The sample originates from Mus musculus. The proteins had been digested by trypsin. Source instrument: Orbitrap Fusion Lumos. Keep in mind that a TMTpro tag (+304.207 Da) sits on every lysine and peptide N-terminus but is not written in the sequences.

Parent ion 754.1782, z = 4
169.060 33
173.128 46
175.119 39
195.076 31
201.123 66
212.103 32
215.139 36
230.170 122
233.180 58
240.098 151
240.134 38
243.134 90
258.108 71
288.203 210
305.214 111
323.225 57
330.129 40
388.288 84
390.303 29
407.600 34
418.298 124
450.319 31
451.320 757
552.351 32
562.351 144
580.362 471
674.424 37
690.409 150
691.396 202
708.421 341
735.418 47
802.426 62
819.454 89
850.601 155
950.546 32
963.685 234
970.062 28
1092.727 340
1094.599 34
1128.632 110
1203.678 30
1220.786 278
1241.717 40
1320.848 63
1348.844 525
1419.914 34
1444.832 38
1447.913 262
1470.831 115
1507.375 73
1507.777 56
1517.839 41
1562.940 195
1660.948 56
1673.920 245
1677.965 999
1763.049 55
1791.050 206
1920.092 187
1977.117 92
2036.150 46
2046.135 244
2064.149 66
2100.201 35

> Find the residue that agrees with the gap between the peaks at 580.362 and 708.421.
The gap amounts to 128.059; the matching residue is glutamine (Q) at residue mass 128.059.

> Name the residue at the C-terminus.
K (lysine).

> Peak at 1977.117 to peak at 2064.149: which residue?
Delta = 87.032; match: serine (S) (residue mass 87.032).

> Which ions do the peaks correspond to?
173.128 int SL-CO
201.123 int SL
215.139 int LE-CO
240.098 int EQ-H2O
243.134 int LE
258.108 int EQ
305.214 intact tag
330.129 int VDD
390.303 a1+
418.298 b1+
451.320 y1+
562.351 y2-H2O+
580.362 y2+
690.409 y3-H2O+
691.396 y3-NH3+
708.421 y3+
819.454 y4-H2O+
850.601 b2+
950.546 y5+
963.685 b3+
1092.727 b4+
1094.599 y7+
1220.786 b5+
1320.848 a6+
1348.844 b6+
1419.914 a7+
1447.913 b7+
1562.940 b8+
1660.948 b9-NH3+
1677.965 b9+
1763.049 a10+
1791.050 b10+
1920.092 b11+
1977.117 b12+
2036.150 a13+
2046.135 b13-H2O+
2064.149 b13+

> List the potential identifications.
IKLEQQVDDLEGSLEQEK
Match confidence: firm, 99%

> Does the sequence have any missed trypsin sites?
The missed-cleavage count is 1, with no cut after K2.

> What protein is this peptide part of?
Myosin-2 (Myh2, G3UW82), residues 1032 to 1049; number of other genes with the same peptide: 1.

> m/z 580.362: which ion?
At m/z 580.362: y2+, corresponding to the last 2 residues (EK), charge 1+.